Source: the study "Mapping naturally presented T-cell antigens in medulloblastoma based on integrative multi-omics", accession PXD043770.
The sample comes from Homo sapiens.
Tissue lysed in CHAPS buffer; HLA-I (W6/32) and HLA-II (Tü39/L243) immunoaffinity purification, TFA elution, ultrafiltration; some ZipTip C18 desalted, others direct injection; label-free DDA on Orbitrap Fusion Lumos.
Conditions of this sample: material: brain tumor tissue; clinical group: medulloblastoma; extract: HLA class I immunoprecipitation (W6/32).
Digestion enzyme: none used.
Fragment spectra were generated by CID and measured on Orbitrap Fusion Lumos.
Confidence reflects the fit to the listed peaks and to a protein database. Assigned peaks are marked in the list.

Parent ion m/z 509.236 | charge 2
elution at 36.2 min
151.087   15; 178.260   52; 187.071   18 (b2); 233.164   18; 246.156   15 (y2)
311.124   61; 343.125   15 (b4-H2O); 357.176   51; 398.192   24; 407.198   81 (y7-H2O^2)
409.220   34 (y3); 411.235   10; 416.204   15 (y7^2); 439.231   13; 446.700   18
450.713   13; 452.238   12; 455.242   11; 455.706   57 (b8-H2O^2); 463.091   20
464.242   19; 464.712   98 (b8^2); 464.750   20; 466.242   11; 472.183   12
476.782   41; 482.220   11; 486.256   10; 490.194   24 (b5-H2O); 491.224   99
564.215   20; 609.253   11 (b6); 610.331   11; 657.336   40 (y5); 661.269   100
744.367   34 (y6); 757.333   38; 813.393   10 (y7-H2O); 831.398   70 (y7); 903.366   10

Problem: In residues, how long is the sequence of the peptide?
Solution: Residue count: 9.

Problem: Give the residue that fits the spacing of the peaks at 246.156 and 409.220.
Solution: The residue mass of tyrosine (Y) is 163.063, which matches the gap of 163.064.

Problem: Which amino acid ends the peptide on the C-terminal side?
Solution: It is alanine (A).

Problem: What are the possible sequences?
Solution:
- GESSFTYRA: 0.99